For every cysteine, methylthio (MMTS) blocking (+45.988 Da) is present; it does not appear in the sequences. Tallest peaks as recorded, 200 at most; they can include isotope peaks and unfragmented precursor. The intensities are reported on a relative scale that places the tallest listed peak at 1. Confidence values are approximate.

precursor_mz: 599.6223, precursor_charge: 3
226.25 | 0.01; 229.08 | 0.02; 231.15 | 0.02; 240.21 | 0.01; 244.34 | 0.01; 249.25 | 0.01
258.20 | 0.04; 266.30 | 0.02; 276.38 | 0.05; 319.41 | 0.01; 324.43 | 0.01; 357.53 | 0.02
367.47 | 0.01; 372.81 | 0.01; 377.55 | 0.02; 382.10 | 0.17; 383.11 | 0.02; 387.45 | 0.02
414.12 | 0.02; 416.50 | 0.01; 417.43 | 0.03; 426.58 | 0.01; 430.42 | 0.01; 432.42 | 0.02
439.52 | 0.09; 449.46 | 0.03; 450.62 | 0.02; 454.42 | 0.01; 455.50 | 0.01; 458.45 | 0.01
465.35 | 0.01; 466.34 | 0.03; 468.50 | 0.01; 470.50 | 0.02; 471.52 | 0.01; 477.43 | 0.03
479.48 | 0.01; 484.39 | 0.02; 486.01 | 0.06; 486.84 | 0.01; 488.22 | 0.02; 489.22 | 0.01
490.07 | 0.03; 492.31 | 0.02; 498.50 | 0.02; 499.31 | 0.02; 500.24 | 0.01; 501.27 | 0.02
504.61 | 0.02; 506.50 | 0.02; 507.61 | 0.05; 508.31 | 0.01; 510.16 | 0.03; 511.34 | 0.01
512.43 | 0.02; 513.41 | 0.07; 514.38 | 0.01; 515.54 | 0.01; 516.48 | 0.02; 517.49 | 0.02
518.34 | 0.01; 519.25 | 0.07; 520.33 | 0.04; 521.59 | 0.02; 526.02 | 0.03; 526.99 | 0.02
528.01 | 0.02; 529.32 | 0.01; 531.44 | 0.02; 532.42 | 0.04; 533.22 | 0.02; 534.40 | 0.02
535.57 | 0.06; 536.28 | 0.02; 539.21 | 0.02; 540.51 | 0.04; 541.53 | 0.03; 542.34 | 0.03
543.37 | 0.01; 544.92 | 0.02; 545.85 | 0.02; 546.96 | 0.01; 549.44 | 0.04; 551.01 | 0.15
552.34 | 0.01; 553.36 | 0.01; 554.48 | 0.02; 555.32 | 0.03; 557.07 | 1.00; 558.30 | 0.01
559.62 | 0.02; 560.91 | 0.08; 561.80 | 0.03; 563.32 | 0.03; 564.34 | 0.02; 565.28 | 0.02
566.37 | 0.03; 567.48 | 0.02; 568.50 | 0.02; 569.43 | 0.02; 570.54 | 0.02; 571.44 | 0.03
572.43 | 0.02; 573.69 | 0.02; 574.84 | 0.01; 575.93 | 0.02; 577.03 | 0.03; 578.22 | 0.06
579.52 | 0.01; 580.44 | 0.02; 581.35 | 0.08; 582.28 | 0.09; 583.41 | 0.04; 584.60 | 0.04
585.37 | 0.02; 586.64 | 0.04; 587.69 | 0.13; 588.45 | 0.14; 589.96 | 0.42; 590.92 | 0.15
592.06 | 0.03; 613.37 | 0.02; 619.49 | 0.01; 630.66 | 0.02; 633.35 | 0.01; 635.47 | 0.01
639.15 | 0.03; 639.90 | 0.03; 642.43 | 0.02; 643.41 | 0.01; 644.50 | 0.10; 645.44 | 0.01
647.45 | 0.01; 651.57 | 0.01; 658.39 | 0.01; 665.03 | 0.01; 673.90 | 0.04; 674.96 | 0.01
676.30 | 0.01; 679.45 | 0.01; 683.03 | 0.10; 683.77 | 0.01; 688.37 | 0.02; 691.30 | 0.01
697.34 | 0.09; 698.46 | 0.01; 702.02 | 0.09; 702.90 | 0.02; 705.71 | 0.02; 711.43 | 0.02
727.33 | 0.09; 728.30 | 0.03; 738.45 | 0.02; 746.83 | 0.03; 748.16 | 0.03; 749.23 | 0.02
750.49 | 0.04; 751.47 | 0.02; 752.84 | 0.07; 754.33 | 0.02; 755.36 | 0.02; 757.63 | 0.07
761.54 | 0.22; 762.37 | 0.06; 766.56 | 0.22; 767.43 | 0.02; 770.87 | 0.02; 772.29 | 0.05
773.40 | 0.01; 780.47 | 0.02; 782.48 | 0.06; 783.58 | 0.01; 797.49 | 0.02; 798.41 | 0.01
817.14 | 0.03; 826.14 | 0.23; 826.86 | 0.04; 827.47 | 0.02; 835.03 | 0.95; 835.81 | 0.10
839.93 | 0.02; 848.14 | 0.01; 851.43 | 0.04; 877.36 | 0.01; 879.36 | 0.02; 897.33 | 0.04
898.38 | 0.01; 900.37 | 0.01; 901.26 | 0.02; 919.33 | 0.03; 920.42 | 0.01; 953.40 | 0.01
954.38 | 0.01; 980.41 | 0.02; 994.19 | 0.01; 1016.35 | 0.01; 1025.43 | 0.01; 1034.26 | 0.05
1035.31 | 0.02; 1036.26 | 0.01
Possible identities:
- KHEDFDKAVNAHEEK	near certain, 99%
Modifications: none
Chemical formula: C77H117N23O27
Monoisotopic mass: 1795.8489 Da
Precursor error: -2.1 ppm
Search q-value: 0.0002
Precursor neutral mass: 1795.845 Da
Order taken from the database: F5-D6, K7-V9, N10-E13, E14-K15
Fragment assignments: b4 (510.16) | b4 M+1 (511.34) | b14³⁺ or y14-H2O³⁺ (551.01) | y14³⁺ (557.07) | y11²⁺ (644.50) | y12²⁺ (702.02) | y6 (727.33) | y6 M+1 (728.30) | b13²⁺ (761.54) | y13²⁺ (766.56) | b6 (772.29) | b6 M+1 (773.40) | b14²⁺ or y14-H2O²⁺ (826.14) | y14²⁺ (835.03)

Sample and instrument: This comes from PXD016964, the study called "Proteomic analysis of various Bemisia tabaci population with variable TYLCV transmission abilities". The sample material stems from Bemisia tabaci. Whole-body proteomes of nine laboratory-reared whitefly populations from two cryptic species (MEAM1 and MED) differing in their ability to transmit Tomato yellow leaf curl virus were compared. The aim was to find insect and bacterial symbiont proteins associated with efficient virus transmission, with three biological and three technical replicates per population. Sample details: material: whole adult insects; medium: cotton seedlings. The enzyme used for digestion was trypsin. The peptides were measured on LTQ Orbitrap Velos. Fragment tolerance: 0.5 m/z.